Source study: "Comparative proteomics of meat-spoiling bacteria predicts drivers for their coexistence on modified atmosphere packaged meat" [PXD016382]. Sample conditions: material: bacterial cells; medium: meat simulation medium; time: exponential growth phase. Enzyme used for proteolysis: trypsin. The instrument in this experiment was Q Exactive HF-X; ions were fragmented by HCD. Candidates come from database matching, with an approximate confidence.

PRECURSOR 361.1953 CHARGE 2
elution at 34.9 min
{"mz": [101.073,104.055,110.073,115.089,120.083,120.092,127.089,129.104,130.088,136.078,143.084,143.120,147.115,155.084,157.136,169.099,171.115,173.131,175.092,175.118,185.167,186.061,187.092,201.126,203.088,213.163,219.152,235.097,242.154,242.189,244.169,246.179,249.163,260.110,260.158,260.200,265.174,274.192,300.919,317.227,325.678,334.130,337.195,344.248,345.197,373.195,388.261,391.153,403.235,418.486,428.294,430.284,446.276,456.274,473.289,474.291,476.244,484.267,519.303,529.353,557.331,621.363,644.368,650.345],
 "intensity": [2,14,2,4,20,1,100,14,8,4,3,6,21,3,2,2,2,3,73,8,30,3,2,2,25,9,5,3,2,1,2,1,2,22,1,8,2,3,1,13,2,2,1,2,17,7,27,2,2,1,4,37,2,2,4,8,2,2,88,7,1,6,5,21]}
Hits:
- AMMAGIK: 98%
PTMs: none; Calculated mass: 720.3663 Da; Explained intensity: 51%; Measured neutral mass: 720.376 Da
Interpreted peaks: 147.115 y1, 260.200 y2, 388.261 y4, 519.303 y5, 260.158 y5++, 650.345 y6, 325.678 y6++, 203.088 b2, 334.130 b3, 129.104 y1-H2O, 130.088 y1-NH3, 242.189 y2-H2O, 175.092 a2, 143.120 internal-GI-CO, 171.115 internal-GI, 242.154 internal-AGI, 260.110 internal-MAG, 373.195 internal-MAGI, 391.153 internal-MMAG, 104.055 imm. M